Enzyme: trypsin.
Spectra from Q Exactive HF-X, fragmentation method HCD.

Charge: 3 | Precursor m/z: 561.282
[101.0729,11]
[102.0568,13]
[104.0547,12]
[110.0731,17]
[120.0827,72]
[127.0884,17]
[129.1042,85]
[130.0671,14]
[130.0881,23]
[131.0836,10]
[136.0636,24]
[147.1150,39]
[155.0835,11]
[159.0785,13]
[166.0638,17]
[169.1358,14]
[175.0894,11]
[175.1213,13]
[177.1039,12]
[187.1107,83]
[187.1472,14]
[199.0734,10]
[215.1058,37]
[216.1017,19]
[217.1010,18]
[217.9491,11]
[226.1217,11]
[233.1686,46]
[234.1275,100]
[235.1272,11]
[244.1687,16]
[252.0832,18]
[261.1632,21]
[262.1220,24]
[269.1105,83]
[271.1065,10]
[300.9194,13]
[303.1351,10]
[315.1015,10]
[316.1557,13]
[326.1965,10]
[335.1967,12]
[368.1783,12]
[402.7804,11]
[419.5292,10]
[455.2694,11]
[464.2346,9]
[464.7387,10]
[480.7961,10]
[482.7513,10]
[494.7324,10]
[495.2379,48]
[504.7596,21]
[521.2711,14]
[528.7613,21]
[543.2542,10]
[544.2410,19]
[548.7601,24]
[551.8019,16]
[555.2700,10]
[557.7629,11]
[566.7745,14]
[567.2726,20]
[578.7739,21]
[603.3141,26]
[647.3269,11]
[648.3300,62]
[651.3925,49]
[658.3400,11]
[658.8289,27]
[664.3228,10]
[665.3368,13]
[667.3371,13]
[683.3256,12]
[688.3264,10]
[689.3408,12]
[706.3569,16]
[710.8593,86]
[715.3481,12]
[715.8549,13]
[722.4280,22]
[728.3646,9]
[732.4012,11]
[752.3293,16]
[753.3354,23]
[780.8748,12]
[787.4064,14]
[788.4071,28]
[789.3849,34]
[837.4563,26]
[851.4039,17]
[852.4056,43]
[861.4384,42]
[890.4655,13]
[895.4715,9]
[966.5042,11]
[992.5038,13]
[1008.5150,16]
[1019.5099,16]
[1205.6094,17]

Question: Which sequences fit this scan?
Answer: NFSQSVENKPSESTK (secure)

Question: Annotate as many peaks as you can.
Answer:
imm(Q)	101.07
imm(E)	102.06
imm(F)	120.08
y1-H2O	129.10
y1-NH3	130.09
y1	147.12
a2	234.13
b2	262.12
int. SQS	303.14
y6-NH3 2+	316.16
y3	335.20
y4	464.23
precursor-H2O 3+	555.27
b10-NH3 2+	557.76
y11 2+	603.31
y6	648.33
y12-H2O 2+	658.34
y12-NH3 2+	658.83
y12 2+	667.34
y13 2+	710.86
y8	890.47
y9	1019.51
y11	1205.61

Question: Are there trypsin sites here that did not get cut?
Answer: Zero missed sites.